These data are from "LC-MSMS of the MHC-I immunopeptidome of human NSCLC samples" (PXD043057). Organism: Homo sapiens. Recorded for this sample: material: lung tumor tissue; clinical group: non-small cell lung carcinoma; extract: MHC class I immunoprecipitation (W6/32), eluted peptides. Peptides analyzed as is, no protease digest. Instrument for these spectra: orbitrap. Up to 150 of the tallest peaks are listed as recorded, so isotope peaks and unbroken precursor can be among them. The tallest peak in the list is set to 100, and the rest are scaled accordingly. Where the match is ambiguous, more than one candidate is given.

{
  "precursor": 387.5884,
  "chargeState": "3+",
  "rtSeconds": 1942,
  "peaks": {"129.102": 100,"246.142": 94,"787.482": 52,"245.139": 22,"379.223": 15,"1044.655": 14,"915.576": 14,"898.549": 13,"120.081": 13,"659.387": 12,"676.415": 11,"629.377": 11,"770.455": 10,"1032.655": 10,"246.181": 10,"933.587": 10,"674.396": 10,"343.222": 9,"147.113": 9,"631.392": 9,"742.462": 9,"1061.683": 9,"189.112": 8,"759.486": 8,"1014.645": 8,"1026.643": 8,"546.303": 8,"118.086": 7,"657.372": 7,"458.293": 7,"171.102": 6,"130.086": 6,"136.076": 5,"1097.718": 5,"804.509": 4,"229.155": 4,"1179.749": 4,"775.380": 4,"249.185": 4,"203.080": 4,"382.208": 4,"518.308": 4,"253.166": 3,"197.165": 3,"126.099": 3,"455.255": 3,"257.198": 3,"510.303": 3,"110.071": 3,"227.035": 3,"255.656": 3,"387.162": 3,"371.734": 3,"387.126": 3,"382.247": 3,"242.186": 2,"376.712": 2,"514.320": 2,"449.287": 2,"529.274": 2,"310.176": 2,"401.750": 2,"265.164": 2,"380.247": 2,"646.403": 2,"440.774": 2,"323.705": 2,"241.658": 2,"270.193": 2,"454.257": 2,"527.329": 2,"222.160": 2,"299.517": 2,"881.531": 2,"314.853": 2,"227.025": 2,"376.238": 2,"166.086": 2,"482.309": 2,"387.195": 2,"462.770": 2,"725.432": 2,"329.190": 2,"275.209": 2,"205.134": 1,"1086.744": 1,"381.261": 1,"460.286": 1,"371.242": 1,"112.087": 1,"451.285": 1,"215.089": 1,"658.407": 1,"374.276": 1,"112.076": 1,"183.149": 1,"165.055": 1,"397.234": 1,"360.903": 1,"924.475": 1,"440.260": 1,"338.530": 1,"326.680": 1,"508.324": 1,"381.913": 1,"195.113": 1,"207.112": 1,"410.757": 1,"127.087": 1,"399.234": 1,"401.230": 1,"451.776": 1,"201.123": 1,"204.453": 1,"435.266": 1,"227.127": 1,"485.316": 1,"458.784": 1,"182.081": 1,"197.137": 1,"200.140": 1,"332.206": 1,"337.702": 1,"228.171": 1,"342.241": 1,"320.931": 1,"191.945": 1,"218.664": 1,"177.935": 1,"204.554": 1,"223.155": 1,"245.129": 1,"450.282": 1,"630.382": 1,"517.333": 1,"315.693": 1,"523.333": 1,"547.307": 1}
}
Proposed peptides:
- KIREFLKKV: very strong, 99%
Calculated monoisotopic mass: 1159.7441 Da
Ion assignments: 112.087 (imm R-NH3), 118.086 (y_1), 120.081 (imm F), 228.171 (y_2-H2O), 229.155 (y_2-NH3), 242.186 (b_2), 246.181 (y_2), 255.656 (b_4-NH3²⁺), 329.190 (b_5-NH3²⁺), 337.702 (b_5²⁺), 374.276 (y_3), 381.261 (b_3-NH3), 381.913 (precursor-NH3³⁺), 399.234 (int IRE), 449.287 (b_7-H2O²⁺), 451.285 (y_7-H2O²⁺), 451.776 (y_7-NH3²⁺), 458.293 (b_7²⁺), 460.286 (y_7²⁺), 510.303 (b_4-NH3), 527.329 (b_4), 546.303 (int IREF), 547.307 (int IREF+i), 646.403 (a_5), 657.372 (b_5-NH3), 674.396 (b_5), 759.486 (a_6), 770.455 (b_6-NH3), 787.482 (b_6), 898.549 (b_7-NH3), 915.576 (b_7), 1014.645 (y_8-H2O), 1026.643 (b_8-NH3), 1032.655 (y_8)